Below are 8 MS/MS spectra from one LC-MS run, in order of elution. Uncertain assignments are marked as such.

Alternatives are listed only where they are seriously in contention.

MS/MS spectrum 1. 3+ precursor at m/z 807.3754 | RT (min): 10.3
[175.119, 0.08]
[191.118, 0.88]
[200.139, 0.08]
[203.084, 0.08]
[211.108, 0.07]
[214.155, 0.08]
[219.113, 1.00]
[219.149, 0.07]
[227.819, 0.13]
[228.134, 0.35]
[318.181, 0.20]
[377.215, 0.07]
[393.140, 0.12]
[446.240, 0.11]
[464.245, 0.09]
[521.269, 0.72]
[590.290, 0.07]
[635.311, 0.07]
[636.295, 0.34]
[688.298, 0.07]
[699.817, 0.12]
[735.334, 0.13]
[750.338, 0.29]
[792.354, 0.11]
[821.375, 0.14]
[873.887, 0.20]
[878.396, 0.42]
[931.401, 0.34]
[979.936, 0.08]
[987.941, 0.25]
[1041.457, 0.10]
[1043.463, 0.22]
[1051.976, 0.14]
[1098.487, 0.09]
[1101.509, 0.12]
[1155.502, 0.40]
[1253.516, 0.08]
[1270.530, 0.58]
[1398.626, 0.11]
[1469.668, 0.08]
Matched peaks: 219.113 (b2), 191.118 (a2), 521.269 (y5), 1270.530 (y13), 878.396 (y9), 1155.502 (y12), 228.134 (int(VQ)), 931.401 (y18++), 636.295 (y6), 750.338 (y7), 987.941 (y19++), 1043.463 (y20-NH3++), 318.181 (b3), 873.887 (y17++), 1051.976 (y20++), 821.375 (y8), 735.334 (y15++), 393.140 (int(DYN)), 699.817 (y14++), 1101.509 (y21++), 792.354 (y16++), 1398.626 (y14), 446.240 (b4), 1041.457 (y10), 1098.487 (y11), 464.245 (y4), 175.119 (y1), 1469.668 (y15), 200.139 (int(AK)), 377.215 (y3)
Shortlist:
* AFVQLDYNAKDGGYGANN(+0.98)GSTTR | 0.98
Mods: deamidation on N18 | Molecular formula: C103H154N30O38 | Calculated mass: 2419.1040 Da

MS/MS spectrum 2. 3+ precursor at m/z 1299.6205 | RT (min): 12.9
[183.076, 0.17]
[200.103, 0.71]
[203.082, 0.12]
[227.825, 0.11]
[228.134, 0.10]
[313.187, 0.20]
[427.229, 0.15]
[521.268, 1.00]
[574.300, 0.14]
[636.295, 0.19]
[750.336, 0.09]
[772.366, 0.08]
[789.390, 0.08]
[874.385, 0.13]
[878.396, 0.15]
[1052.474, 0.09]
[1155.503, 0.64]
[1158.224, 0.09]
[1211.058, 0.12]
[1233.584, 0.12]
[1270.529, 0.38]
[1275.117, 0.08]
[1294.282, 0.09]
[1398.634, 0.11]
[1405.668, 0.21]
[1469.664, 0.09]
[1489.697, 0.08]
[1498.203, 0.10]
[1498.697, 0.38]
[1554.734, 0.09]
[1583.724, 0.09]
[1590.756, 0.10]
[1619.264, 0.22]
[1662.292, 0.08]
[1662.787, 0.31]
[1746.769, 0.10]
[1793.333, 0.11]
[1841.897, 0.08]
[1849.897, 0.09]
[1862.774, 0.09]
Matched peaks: 521.268 (y5), 200.103 (b2), 1155.503 (y12), 1270.529 (y13), 1662.787 (y32++ 13C), 313.187 (b3), 636.295 (y6), 183.076 (b2-NH3), 427.229 (b4), 878.396 (y9), 574.300 (b5), 1398.634 (y14), 1498.203 (y28++), 228.134 (int(LN)), 1746.769 (y17), 750.336 (y7), 1554.734 (y29++), 1469.664 (y15), 789.390 (b8), 1662.292 (y32++), 772.366 (b8-NH3)
Shortlist:
* AQLNFSGAIADNFKAFVQLDYNAKDGGYGANN(+0.98)GSTTR | 0.90
Mods: deamidation on N32 | Molecular formula: C170H254N48O58 | Calculated mass: 3895.8402 Da

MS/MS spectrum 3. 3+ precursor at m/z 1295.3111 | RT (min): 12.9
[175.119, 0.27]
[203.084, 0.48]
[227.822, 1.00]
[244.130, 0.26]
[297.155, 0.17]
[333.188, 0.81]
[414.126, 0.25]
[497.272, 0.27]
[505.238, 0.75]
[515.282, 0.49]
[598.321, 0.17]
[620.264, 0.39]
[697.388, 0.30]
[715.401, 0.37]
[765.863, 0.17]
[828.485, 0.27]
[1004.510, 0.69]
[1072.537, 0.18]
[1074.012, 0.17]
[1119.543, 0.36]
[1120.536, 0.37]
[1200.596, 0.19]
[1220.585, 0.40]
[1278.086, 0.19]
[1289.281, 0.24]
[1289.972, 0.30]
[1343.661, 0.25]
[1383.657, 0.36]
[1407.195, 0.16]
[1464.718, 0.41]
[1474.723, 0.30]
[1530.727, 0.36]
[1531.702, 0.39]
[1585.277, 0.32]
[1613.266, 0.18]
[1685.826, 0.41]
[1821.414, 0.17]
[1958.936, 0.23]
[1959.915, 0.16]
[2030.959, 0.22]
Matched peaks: 333.188 (y3), 505.238 (y5), 515.282 (b5), 1220.585 (y12), 620.264 (y6), 715.401 (b7), 1120.536 (y11 13C), 1119.543 (y11), 1383.657 (y13), 1530.727 (y14), 1585.277 (y30++), 697.388 (b7-H2O), 175.119 (y1), 497.272 (b5-H2O), 828.485 (b8), 244.130 (b2), 1958.936 (y18), 1200.596 (b11), 598.321 (b6-H2O), 297.155 (b3-H2O), 765.863 (y14++)
Shortlist:
* DKATVTVIEDQGNLGSLLAGEEIFYTNGSKLN(+0.98)GDTGR | 0.70
* DKATVTVIEDQGNLGSLLAGEEIFYTN(+0.98)GSKLNGDTGR | 0.15
Too few site-determining ions to place the modification firmly.
Taxon: Campylobacter jejuni

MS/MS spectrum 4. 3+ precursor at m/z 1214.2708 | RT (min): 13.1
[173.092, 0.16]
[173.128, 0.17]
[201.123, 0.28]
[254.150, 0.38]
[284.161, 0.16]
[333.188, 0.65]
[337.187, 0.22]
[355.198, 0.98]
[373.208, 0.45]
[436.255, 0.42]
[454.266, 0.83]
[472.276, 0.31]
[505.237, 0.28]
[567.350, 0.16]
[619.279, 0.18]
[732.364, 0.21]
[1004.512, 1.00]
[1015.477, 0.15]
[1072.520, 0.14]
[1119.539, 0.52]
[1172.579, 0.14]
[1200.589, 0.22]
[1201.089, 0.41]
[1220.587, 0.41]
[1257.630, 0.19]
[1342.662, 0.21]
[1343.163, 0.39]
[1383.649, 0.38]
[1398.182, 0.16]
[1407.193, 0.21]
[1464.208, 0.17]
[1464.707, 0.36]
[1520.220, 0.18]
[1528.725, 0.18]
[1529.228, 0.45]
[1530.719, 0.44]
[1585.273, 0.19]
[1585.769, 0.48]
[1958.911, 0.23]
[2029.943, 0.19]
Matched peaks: 1004.512 (y10), 355.198 (b4-H2O), 454.266 (b5-H2O), 333.188 (y3), 1119.539 (y11), 1585.769 (y30++ 13C), 1529.228 (y29++ 13C), 373.208 (b4), 1530.719 (y14), 1220.587 (y12), 1201.089 (y23++ 13C), 1343.163 (y26++ 13C), 254.150 (b3-H2O), 1383.649 (y13), 1464.707 (y28++ 13C), 472.276 (b5), 505.237 (y5), 201.123 (int(TV)), 1958.911 (y18), 1200.589 (y23++), 732.364 (y7), 1342.662 (y26++), 2029.943 (y19), 1585.273 (y30++), 1528.725 (y29++), 619.279 (y6), 1520.220 (y29-NH3++), 173.128 (int(TV-CO)), 1464.208 (y28++), 173.092 (b2), 567.350 (b6-H2O), 1398.182 (y27-NH3++), 1015.477 (y19++)
Shortlist:
* ATVTVIEDQGNLGSLLAGEEIFYTN(+0.98)GSKLNGDTGR | 0.99
Mods: deamidation on N25 | Molecular formula: C156H250N42O58 | Calculated mass: 3639.7904 Da | Taxon: Campylobacter jejuni

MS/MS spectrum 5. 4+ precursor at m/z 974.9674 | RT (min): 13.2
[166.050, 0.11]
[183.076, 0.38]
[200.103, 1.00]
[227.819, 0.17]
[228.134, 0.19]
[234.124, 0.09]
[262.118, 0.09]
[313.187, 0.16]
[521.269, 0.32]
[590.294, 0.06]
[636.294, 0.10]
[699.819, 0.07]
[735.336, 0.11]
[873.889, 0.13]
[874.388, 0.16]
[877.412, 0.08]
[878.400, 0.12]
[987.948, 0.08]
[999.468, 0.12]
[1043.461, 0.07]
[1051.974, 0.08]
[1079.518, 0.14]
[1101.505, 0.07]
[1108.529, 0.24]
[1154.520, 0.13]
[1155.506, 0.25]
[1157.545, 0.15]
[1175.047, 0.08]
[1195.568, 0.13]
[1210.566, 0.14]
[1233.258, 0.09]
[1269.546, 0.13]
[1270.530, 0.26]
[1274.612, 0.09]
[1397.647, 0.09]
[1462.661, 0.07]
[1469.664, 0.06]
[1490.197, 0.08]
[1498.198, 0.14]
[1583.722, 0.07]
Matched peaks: 200.103 (b2), 183.076 (b2-NH3), 521.269 (y5), 1270.530 (y13), 1155.506 (y12), 1108.529 (y32+++), 228.134 (int(LN)), 313.187 (b3), 874.388 (y17++ 13C), 1157.545 (y33+++), 1079.518 (y31+++), 1498.198 (y28++), 1210.566 (y23++), 873.889 (y17++), 1195.568 (y34+++), 878.400 (y9), 735.336 (y15++), 636.294 (y6), 1233.258 (y35+++), 1274.612 (y24++), 234.124 (int(NF-CO)), 262.118 (int(NF)), 987.948 (y19++), 1175.047 (y22++), 1051.974 (y20++), 1462.661 (y27++), 1101.505 (y21++), 699.819 (y14++), 1043.461 (y20-NH3++), 1583.722 (y16), 1469.664 (y15)
Shortlist:
* AQLNFSGAIADNFKAFVQLDYNAKDGGYGANN(+0.98)GSTTR | 0.98
Mods: deamidation on N32 | Molecular formula: C170H254N48O58 | Calculated mass: 3895.8402 Da

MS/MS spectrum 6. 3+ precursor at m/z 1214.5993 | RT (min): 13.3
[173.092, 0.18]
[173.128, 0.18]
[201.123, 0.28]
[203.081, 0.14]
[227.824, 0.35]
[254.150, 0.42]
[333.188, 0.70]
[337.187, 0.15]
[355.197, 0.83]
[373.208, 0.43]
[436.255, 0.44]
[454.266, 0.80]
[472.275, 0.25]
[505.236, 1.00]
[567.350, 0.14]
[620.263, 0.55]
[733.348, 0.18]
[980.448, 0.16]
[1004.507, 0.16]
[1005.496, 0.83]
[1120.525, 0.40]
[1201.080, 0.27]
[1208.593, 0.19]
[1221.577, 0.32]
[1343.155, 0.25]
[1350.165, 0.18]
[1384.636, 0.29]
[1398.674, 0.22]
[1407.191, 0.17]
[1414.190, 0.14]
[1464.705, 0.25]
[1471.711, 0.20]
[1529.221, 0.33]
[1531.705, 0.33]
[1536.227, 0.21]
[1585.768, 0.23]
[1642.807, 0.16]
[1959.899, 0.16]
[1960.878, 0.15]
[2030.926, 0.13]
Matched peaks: 505.236 (y5), 333.188 (y3), 620.263 (y6), 1536.227 (y29++), 1471.711 (y28++), 1208.593 (parent-H2O+++), 733.348 (y7), 1350.165 (y26++), 1414.190 (y27++)
Shortlist:
* ASTVVIEDQGNLGSLLAGEEIFYTTGSRLN(+0.98)GDTGR | 0.55
* ASTVVIEDQGNIGSLLAGEEIFYTTGSRLN(+0.98)GDTGR | 0.20
* ASTVIVEDQGNLGSLLAGEEIFYTTGSRLN(+0.98)GDTGR | 0.15

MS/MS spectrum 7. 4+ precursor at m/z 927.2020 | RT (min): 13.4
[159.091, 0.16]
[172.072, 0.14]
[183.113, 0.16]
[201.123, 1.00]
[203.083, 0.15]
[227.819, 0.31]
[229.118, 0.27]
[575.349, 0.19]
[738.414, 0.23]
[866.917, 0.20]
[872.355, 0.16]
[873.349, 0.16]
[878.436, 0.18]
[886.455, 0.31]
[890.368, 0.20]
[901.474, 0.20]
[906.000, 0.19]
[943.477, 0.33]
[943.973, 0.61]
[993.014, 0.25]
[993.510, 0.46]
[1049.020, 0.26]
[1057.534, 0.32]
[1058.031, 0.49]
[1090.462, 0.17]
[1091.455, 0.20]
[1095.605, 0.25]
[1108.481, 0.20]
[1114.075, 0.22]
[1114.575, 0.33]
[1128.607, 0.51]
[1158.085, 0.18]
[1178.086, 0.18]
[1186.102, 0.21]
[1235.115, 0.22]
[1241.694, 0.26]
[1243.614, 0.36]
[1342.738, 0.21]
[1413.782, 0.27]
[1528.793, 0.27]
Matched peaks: 201.123 (a2), 943.973 (y17++ 13C), 1128.607 (y10), 1058.031 (y19++ 13C), 993.510 (y18++ 13C), 943.477 (y17++), 1114.575 (y20++ 13C), 1057.534 (y19++), 886.455 (y16++), 1528.793 (y14), 1413.782 (y13), 229.118 (b2), 1241.694 (y11), 1049.020 (y19-NH3++), 993.014 (y18++), 738.414 (y6), 1114.075 (y20++), 1186.102 (y22++), 1342.738 (y12), 901.474 (y7), 890.368 (b9), 1108.481 (b11), 1091.455 (b11-NH3), 575.349 (y5), 1090.462 (b11-H2O), 873.349 (b9-NH3), 159.091 (imm(W)), 872.355 (b9-H2O), 172.072 (int(GN))
Shortlist:
* DLGN(+0.98)GNGNFFALNGSIEVNGWDATLGGLYYGKKDK | 0.40
* DLGNGN(+0.98)GNFFALNGSIEVNGWDATLGGLYYGKKDK | 0.40
* DLGNGNGNFFALN(+0.98)GSIEVNGWDATLGGLYYGKKDK | 0.10
* DLGNGNGN(+0.98)FFALNGSIEVNGWDATLGGLYYGKKDK | 0.05
Too few site-determining ions to place the modification firmly.

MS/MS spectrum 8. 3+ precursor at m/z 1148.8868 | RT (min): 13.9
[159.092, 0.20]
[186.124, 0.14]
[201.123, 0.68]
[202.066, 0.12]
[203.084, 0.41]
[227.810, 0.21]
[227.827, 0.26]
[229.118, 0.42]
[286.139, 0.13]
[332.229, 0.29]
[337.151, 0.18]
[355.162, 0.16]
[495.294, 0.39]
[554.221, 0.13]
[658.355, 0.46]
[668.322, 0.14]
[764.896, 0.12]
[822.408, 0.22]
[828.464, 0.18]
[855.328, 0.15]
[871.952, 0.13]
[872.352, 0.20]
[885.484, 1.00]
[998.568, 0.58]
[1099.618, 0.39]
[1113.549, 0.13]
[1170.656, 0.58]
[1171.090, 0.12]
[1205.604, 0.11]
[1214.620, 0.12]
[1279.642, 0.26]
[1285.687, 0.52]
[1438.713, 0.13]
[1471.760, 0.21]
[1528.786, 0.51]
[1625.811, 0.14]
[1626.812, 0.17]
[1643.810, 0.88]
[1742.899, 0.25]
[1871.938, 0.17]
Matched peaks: 885.484 (y8), 201.123 (a2), 998.568 (y9), 1170.656 (y11), 1285.687 (y12), 1528.786 (y14), 658.355 (y5), 229.118 (b2), 495.294 (y4), 1099.618 (y10), 332.229 (y3), 1471.760 (y13), 159.092 (imm(W)), 872.352 (b9), 828.464 (y7), 1626.812 (y15-NH3 13C), 855.328 (b9-NH3), 186.124 (int(GK)), 1625.811 (y15-NH3), 286.139 (b3), 554.221 (b6), 764.896 (y14++)
Shortlist:
* DLGNGN(-17.03)GNFFALNGSIEVNGWDATLGGLYYGKK | 0.15
* DLGN(-17.03)GNGNFFALNGSIEVNGWDATLGGLYYGKK | 0.15
* DLGNGNGN(-17.03)FFALNGSIEVNGWDATLGGLYYGKK | 0.10
* none of these | 0.60
Too few site-determining ions to place the modification firmly.

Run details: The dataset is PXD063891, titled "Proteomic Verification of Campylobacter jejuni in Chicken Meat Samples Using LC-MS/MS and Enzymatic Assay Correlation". The biological source of the sample is Campylobacter jejuni. Colonies lysed in urea or SDS loading buffer with heat, short SDS-PAGE stacking into one band, in-gel trypsin digestion, desalting; nanoLC C18 20-min gradient, Orbitrap Exploris 240 positive mode DDA. Sample conditions: material: bacterial colonies isolated from retail chicken meat; medium: selective agar, microaerobic, 37 °C; extract: whole-cell lysate, in-gel trypsin digest. The digestion used trypsin. The experiment used Orbitrap Exploris 240 as its mass spectrometer.